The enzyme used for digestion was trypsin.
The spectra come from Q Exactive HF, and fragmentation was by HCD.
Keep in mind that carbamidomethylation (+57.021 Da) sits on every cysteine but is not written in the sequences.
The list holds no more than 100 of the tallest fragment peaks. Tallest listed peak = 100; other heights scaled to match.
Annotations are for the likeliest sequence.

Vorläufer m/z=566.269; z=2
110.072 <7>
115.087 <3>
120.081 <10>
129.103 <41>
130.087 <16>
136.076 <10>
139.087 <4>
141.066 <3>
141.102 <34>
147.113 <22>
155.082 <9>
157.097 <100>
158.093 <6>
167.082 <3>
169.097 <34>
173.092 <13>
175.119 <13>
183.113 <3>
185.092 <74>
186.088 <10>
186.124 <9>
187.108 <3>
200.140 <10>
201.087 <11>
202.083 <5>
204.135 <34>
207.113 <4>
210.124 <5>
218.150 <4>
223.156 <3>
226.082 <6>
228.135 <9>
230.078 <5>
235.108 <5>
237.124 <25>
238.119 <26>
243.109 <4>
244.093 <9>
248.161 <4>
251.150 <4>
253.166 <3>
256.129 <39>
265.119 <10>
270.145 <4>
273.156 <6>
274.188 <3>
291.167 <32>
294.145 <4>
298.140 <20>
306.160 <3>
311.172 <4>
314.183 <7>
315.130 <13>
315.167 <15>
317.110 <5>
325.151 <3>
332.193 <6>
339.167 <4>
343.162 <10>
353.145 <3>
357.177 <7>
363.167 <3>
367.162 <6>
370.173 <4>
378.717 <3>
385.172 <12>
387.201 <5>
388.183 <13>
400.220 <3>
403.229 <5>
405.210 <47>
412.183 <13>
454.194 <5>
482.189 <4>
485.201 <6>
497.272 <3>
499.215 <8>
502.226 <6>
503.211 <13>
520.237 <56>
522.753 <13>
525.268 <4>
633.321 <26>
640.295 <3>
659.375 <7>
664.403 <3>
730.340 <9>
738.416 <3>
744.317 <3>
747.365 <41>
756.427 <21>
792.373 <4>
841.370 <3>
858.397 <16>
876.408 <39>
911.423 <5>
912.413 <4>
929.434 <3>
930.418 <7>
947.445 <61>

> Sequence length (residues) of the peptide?
11 residues long.

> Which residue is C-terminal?
K, that is, lysine.

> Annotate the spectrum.
y1-18 (129.103), y1-17 (130.087), internal PA-28 (141.102), y1 (147.113), a2 (157.097), b2-18 (167.082), internal PA (169.097), internal AE-28 (173.092), b2 (185.092), y2-18 (186.124), y2-17 (187.108), internal AE (201.087), internal NS (202.083), y2 (204.135), internal EN-18 (226.082), a3 (228.135), internal DN (230.078), b3-18 (238.119), internal EN (244.093), b3 (256.129), y3-18 (273.156), y3 (291.167), internal PAE (298.140), internal AEN (315.130), internal DNS (317.110), internal NID (343.162), a4 (357.177), b4-18 (367.162), b4 (385.172), y4-18 (387.201), y4-17 (388.183), y4 (405.210), internal PAEN (412.183), b5-17 (482.189), b5 (499.215), y5-18 (502.226), y5-17 (503.211), y5 (520.237), y10(2+) (522.753), internal PAENI (525.268), y6 (633.321), internal PAENID (640.295), y7-17 (730.340), y7 (747.365), b8 (841.370), y8-18 (858.397), y8 (876.408), y9-18 (929.434), y9-17 (930.418), y9 (947.445)

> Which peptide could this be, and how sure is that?
* SPAENIDNSGK	0.99

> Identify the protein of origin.
Ankycorbin (Rai14, Q9EP71), residues 110 to 120.

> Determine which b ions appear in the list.
b2, b3, b4, b5 and b8.